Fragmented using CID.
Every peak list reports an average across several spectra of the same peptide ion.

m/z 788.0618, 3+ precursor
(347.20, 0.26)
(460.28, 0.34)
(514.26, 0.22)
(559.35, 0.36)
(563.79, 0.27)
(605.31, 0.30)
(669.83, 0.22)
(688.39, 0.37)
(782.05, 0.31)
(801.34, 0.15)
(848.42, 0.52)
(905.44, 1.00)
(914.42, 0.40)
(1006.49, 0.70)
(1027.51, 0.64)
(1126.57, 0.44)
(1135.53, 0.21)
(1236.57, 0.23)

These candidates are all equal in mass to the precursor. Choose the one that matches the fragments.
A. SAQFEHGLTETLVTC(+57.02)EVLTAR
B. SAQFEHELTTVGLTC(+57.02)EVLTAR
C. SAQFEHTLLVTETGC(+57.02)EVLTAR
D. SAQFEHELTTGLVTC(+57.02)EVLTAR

SAQFEHTLLVTETGC(+57.02)EVLTAR, candidate C.

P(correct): 99%
Ions assigned:
- 347.20: y3+
- 460.28: y4+
- 559.35: y5+
- 688.39: y6+
- 848.42: y7+
- 905.44: y8+
- 1006.49: y9+
- 1135.53: y10+
- 1236.57: y11+
- 801.34: b7+
- 914.42: b8+
- 1027.51: b9+
- 514.26: b9++
- 1126.57: b10+
- 563.79: b10++
- 605.31: b11-H2O++
- 669.83: b12-H2O++
- 782.05: p-H2O+++